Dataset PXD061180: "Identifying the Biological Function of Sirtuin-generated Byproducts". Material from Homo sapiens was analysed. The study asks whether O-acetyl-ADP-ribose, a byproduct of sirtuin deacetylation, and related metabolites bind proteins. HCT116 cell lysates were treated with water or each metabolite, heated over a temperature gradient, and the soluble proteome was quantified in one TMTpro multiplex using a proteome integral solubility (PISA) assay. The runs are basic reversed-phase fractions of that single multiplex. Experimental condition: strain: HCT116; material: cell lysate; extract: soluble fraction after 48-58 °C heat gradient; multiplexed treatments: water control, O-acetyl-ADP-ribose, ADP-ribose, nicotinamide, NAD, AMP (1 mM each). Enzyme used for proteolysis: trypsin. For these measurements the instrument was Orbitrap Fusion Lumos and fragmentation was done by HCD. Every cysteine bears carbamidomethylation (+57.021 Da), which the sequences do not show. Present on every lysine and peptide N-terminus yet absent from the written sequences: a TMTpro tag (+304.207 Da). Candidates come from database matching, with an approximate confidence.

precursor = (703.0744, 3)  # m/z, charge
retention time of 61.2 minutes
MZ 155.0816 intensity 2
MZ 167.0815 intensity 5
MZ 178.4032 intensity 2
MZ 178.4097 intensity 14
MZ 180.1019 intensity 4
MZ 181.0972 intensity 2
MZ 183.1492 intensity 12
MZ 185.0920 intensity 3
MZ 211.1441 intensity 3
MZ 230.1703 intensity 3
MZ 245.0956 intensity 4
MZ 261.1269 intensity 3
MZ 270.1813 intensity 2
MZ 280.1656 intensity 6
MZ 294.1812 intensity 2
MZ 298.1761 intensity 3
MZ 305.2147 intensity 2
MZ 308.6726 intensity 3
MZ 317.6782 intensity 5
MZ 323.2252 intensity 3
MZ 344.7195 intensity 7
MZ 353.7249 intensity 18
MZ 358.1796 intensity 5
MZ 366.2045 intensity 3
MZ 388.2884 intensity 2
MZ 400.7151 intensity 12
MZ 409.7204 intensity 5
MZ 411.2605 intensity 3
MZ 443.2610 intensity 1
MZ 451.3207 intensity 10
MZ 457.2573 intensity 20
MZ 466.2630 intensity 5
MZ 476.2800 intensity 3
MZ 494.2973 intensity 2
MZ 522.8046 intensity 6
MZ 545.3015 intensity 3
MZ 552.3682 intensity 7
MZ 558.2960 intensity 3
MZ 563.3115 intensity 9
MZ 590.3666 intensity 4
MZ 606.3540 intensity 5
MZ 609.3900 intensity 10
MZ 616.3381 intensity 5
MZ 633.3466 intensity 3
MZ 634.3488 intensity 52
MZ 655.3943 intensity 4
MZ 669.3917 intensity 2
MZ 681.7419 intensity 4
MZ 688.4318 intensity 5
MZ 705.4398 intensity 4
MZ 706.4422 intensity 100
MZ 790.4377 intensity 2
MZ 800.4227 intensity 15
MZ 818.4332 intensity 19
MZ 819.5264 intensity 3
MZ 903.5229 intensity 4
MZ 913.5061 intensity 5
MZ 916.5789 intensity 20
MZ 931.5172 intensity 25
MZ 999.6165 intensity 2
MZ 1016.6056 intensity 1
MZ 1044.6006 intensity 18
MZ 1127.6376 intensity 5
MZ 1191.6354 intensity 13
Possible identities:
#1 GNSAPSLLM[Oxidation]PLPGTK, probability 0.99
Modified residues: oxidation on M9
Molecular formula: C81[13C]14H161N19[15N]4O27S
Error: +0.5 ppm
Backbone bonds with an ion: 12 of 14
Source protein: Synergin gamma (SYNRG, Q9UMZ2)
Species: Homo sapiens
Termini: one end was not made by the enzyme
Peaks accounted for:
y1: 451.32
y2: 552.37
y3: 609.39
y4: 706.44
y4^2+: 353.72
y5: 819.53
y6: 916.58
b2: 476.28
b3: 563.31
b4: 634.35
b6: 818.43
b7: 931.52
b8: 1044.60
b9: 1191.64
y4-18: 688.43
y4-18^2+: 344.72
y7-64: 999.62
b3-18: 545.30
b4-18: 616.34
b6-18: 800.42
b7-18: 913.51
b9-64: 1127.64
a4: 606.35
a6: 790.44
a7: 903.52
a8: 1016.61
prec-64^3+: 681.74
int PG: 155.08
int PS-18: 167.08
int PL-28: 183.15
int PS: 185.09
int PL: 211.14
int M[Oxidation]P: 245.10
int LM[Oxidation]: 261.13
int PSL-18: 280.17
int PSL: 298.18
int LM[Oxidation]P: 358.18
int PSLL: 411.26
int PLPGT: 466.26
int PSLLM[Oxidation]: 558.30
tag ion: 305.21